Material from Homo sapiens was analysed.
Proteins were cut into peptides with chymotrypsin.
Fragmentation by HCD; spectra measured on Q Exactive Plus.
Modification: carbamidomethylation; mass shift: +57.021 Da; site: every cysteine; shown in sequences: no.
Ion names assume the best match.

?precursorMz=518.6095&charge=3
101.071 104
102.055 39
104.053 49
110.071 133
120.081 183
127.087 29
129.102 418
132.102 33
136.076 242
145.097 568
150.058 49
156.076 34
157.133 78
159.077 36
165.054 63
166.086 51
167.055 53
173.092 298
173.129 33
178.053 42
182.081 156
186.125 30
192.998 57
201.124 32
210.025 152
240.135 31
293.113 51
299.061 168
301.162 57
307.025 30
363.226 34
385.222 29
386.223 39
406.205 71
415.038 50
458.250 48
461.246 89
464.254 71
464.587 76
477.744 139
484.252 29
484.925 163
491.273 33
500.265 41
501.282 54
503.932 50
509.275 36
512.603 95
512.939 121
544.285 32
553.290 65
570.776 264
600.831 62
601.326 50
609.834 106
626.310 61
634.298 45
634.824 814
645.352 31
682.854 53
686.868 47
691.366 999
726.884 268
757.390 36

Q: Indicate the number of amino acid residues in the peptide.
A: The peptide is 13 residues long.

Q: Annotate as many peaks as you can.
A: 102.055 is immonium E; 104.053 is immonium M; 136.076 is immonium Y; 145.097 is a2; 173.092 is b2; 182.081 is y1; 293.113 is y2-H2O; 461.246 is y11 3+; 477.744 is y7 2+; 484.925 is y12 3+; 512.603 is p-H2O 3+; 512.939 is p-H2O 3+ isotope; 570.776 is y9 2+; 626.310 is y10-NH3 2+; 634.824 is y10 2+; 682.854 is y11-NH3 2+; 686.868 is b12 2+; 691.366 is y11 2+; 726.884 is y12 2+

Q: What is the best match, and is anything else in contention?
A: TAIKADRTRVMEY (secure)